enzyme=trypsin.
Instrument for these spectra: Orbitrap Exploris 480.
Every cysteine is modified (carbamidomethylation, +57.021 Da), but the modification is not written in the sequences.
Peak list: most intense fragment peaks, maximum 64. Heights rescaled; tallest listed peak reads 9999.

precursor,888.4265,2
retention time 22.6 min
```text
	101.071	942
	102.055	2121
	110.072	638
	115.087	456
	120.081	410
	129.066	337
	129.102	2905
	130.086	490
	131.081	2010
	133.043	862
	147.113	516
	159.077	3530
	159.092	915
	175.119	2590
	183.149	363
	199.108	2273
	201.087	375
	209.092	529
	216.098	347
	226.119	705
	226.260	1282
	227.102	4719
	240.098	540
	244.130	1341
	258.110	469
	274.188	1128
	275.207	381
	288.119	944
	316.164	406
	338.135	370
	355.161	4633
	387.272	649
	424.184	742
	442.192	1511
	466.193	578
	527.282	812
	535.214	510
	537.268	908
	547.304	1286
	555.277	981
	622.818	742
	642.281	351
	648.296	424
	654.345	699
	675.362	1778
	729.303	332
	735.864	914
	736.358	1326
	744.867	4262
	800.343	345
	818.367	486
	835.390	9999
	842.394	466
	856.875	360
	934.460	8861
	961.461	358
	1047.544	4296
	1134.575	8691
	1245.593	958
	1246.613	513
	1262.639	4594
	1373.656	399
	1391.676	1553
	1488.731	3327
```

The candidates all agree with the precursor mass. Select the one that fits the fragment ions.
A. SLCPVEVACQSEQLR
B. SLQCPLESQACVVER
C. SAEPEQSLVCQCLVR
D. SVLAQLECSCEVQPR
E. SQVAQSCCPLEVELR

Candidate C.

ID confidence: 99%
Interpreted peaks: 101.071 imm. Q | 102.055 imm. E | 131.081 a2 | 133.043 imm. C(cam) | 159.077 b2 | 175.119 y1 | 199.108 int. EP-CO | 201.087 int. AE | 209.092 int. EP-H2O | 216.098 int. QS | 227.102 int. EP | 240.098 int. EQ-H2O | 258.110 int. EQ | 274.188 y2 | 288.119 b3 | 355.161 int. PEQ | 387.272 y3 | 442.192 int. PEQS | 547.304 y4 | 555.277 int. PEQSL | 622.818 y10-H2O++ | 654.345 int. PEQSLV | 675.362 y5 | 729.303 b7 | 735.864 y12-H2O++ | 736.358 y12-NH3++ | 744.867 y12++ | 818.367 y6-NH3 | 835.390 y6 | 842.394 b8 | 934.460 y7 | 1047.544 y8 | 1134.575 y9 | 1262.639 y10 | 1373.656 y11-H2O | 1391.676 y11 | 1488.731 y12